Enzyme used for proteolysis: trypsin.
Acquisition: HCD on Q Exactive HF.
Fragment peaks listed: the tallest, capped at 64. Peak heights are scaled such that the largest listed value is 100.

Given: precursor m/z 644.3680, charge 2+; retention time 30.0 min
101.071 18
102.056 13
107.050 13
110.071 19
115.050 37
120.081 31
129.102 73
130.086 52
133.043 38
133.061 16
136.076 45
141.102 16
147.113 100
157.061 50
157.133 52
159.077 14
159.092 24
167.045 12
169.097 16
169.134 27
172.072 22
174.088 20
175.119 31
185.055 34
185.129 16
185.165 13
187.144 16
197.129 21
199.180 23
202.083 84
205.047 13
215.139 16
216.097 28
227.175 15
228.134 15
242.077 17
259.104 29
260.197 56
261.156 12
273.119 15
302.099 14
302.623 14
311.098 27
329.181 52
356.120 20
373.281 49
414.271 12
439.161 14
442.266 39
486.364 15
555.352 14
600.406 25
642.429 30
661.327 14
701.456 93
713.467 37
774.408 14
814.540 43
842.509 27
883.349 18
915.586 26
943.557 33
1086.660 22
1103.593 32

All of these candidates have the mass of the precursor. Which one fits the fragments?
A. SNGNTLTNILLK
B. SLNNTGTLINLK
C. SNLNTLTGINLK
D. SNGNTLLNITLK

Pick A, SNGNTLTNILLK. The b and y ion matches total 11 for A, 4 for B, 4 for C and 8 for D.

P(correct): 0.99
Fragment matches: 147.113: y1 | 260.197: y2 | 373.281: y3 | 486.364: y4 | 600.406: y5 | 701.456: y6 | 814.540: y7 | 915.586: y8 | 1086.660: y10 | 202.083: b2 | 259.104: b3 | 129.102: y1-H2O | 130.086: y1-NH3 | 185.055: b2-NH3 | 242.077: b3-NH3 | 356.120: b4-NH3 | 174.088: a2 | 273.119: int GNT | 329.181: int NTL | 442.266: int LTNI